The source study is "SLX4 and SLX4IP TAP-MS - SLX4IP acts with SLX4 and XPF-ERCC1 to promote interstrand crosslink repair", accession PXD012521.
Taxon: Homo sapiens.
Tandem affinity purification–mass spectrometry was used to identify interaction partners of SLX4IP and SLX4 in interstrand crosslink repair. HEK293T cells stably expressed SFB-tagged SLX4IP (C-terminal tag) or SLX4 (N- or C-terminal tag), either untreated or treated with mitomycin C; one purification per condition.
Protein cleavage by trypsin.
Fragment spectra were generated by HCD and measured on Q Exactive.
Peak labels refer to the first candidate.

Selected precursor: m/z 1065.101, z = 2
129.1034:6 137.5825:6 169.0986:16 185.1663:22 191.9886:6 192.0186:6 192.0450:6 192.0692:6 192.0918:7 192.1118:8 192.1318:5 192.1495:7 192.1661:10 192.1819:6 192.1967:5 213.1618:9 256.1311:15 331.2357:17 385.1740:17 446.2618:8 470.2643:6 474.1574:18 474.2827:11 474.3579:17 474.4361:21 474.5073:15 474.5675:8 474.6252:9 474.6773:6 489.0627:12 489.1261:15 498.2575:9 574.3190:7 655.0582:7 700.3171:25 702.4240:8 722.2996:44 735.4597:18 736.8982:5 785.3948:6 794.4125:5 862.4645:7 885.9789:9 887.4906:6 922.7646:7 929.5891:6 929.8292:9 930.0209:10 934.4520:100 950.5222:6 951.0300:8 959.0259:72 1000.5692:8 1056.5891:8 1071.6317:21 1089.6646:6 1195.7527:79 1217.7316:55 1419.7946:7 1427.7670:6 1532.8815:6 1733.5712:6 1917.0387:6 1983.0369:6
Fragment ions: y(3) +LAK = 331.24 | y(4) +D = 446.26 | y(5) +Q = 574.32 | y(6) +K = 702.42 | y(11) = 1195.75 | y(13) +SD[+21.9819] = 1419.79 | y(14) +L = 1532.88 | y(18) = 1917.04 | y(18)^2+ = 959.03 | b(2) +VL = 213.16 | b(9) = 934.45 | b(14) = 1427.77 | y(1)-H2O = 129.10 | y(18)-NH3^2+ = 950.52 | a(2) = 185.17 | parent-NH3^2+ = 1056.59 | PAS internal = 256.13 | PASE internal = 385.17 | PASEL internal = 498.26 | y(18)-NH3^2+ isotope = 951.03
Peptide: VLPASELSDPGLLLKQDLAK, carrying a sodium ion in place of a proton (+21.982 Da) at an undetermined site
Reliability: 40%